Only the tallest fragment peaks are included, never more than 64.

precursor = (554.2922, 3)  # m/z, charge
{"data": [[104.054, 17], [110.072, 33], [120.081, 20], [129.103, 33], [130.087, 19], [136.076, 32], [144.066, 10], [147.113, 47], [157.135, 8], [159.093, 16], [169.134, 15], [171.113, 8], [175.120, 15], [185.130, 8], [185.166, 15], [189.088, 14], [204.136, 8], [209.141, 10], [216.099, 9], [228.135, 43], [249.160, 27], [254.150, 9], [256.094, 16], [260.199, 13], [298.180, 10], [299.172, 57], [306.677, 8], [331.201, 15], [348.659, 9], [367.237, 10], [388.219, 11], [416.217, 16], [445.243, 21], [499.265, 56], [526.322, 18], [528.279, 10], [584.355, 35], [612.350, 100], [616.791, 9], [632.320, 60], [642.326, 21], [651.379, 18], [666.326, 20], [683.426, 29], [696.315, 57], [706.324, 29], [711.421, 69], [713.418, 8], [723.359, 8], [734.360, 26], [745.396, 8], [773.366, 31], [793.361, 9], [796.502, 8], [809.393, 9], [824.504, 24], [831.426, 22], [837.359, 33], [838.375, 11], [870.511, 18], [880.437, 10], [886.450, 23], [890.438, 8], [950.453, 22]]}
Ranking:
1. RSPTGIVLMNM[Oxidation]GGPSK (0.95)
Modified residues: oxidation on M11; Molecular formula: C69H121N21O22S2; Share of listed intensity explained: 46%; Bonds covered: 9 of 15; Protein match: Ferrochelatase, mitochondrial (HEM15, P16622); Location: 36-51; Taxon: Saccharomyces cerevisiae; Stretches of unproven order: R1-G5, N10-M11, P14-S15
What each peak is:
mz,ion
104.05,immonium M
129.10,y(1)-H2O
130.09,y(1)-NH3
147.11,y(1)
306.68,b(6)++
331.20,y(3)
388.22,y(4)
445.24,y(5)
499.27,b(5)
528.28,y(6)-CH4SO
584.36,a(6)
612.35,b(6)
642.33,y(7)-CH4SO
683.43,a(7)
706.32,y(7)
711.42,b(7)
773.37,y(8)-CH4SO
824.50,b(8)
837.36,y(8)
886.45,y(9)-CH4SO
950.45,y(9)

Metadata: In terms of species, the sample is from Saccharomyces cerevisiae. Sample details: material: mitochondria; genotype: wild type; method: Orbitrap Exploris 480, DDA positive mode. Proteolytic enzyme: trypsin. For these spectra the fragmentation method was HCD.